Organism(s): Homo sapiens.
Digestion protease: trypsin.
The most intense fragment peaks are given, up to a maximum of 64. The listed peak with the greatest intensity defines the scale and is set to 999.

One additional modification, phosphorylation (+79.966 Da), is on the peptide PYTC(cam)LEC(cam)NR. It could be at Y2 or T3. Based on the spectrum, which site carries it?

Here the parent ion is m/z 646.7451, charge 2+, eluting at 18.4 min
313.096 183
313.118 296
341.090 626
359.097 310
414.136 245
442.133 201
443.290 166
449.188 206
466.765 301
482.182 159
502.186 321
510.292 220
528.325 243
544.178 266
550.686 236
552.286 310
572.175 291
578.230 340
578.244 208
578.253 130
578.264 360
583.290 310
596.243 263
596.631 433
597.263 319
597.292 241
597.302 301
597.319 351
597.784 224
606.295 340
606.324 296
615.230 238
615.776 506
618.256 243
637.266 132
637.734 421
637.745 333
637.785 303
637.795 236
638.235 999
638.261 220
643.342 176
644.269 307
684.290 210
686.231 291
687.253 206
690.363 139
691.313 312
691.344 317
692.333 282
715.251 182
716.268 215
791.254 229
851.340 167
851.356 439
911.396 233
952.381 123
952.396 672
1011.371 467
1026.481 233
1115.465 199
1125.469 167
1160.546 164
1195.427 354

The position is Y2, as in PY(ph)TC(cam)LEC(cam)NR. b2 at 341.090 and y7 at 952.396: consistent with Y2, not with T3.

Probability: 99%
Peaks accounted for: {"a2": 313.096, "b2": 341.090, "a3": 414.136, "b3": 442.133, "y3": 449.188, "y4": 578.230, "precursor-H2O^2+": 637.734, "precursor-NH3^2+": 638.235, "a5": 687.253, "y5": 691.313, "b5": 715.251, "y6": 851.356, "y7": 952.396, "y8": 1195.427}